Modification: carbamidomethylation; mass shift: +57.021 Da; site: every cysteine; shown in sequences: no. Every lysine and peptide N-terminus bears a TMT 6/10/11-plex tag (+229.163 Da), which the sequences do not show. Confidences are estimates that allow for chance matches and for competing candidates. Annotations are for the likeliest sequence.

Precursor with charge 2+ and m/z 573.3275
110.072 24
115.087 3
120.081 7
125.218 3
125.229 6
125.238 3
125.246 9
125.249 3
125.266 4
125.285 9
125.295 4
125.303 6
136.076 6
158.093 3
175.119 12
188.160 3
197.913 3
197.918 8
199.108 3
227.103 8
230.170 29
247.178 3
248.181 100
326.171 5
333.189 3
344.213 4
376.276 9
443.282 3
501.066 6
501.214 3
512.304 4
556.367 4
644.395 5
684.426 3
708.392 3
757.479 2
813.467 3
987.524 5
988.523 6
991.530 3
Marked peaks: 158.093 -> y1-NH3, 175.119 -> y1, 230.170 -> tag ion, 333.189 -> y3, 344.213 -> b1, 443.282 -> b2, 556.367 -> b3, 684.426 -> b4, 813.467 -> b5
Matches:
- NVLQESAR [90%]
Molecular formula: C45[13C]4H85N14[15N]O16; Calculated mass: 1144.6403 Da; Precursor mass error: +0.1 ppm; Cleavages seen: 6 of 7; Neutral mass: 1144.640 Da; Order not shown by the fragments: S6-A7

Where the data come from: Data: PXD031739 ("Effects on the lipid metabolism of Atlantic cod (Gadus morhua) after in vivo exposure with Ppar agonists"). This sample is of Gadus morhua origin. Liver lysed in urea, trypsin digested, TMT 10-plex labelled, high-pH reversed-phase fractionated into 8 fractions, 2-hour nano-LC gradient, Q Exactive HF. Sample conditions: material: liver. Peptides were generated by digestion with trypsin. Precursor fragmentation: HCD.